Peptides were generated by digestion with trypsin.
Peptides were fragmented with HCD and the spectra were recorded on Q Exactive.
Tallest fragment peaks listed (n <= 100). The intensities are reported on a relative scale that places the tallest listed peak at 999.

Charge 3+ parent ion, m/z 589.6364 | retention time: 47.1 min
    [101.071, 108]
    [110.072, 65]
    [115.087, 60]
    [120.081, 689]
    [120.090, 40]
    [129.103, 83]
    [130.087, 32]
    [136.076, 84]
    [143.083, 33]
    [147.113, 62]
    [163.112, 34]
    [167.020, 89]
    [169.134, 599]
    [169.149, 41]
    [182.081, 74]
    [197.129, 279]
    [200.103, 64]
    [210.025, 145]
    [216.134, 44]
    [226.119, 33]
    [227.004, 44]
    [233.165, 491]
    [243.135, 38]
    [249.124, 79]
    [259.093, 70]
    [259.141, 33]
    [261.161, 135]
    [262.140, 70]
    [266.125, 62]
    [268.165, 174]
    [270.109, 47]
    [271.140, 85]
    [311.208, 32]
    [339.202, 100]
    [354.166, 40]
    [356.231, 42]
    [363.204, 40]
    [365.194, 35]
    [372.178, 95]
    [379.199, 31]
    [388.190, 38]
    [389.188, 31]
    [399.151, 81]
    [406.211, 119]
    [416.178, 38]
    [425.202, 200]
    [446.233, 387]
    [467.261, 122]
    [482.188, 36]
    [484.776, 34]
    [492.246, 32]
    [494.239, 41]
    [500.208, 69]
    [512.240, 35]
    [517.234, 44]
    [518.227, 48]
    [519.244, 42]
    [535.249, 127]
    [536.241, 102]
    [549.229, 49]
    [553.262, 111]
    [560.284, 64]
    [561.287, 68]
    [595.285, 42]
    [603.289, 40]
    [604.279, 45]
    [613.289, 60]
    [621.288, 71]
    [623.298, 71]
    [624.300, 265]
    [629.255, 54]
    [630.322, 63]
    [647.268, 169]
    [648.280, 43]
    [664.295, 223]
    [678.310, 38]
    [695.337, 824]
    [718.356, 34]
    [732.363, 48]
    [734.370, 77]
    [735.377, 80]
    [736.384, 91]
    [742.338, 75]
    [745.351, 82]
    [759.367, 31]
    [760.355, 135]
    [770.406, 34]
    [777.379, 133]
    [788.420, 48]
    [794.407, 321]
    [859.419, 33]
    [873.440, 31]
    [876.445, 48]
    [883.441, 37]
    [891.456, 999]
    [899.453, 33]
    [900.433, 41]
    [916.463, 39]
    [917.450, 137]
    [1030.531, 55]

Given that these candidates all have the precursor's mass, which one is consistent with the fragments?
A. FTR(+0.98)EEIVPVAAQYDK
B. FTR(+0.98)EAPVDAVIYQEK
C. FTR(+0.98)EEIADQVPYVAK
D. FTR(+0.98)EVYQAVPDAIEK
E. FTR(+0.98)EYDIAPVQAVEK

A, FTR(+0.98)EEIVPVAAQYDK. The b and y ions that match come to 15 for A, 5 for B, 7 for C, 4 for D and 4 for E.

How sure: 90%
Peak annotations: {"Imm-Q": 101.071, "int. AA-CO": 115.087, "Imm-F": 120.081, "y1-H2O": 129.103, "y1-NH3": 130.087, "Imm-Y": 136.076, "int. AA": 143.083, "y1": 147.113, "int. VP-CO": 169.134, "int. VP": 197.129, "int. AQ": 200.103, "int. EI": 243.135, "b2": 249.124, "int. EE": 259.093, "int. TR(+0.98)": 259.141, "y2": 262.140, "int. PVA": 268.165, "int. AAQ": 271.140, "int. PVAA": 339.202, "int. EEI-H2O": 354.166, "int. EEI": 372.178, "b3": 406.211, "int. R(+0.98)EE": 416.178, "y3": 425.202, "y8 2+": 446.233, "int. PVAAQ": 467.261, "b4-NH3": 518.227, "b4": 535.249, "y4-NH3": 536.241, "y4": 553.262, "y5": 624.300, "int. PVAAQY": 630.322, "b5-NH3": 647.268, "b5": 664.295, "y6-NH3": 678.310, "y6": 695.337, "b6-H2O": 759.367, "b6-NH3": 760.355, "b6": 777.379, "y7": 794.407, "b7-NH3": 859.419, "y8-H2O": 873.440, "b7": 876.445, "y8": 891.456}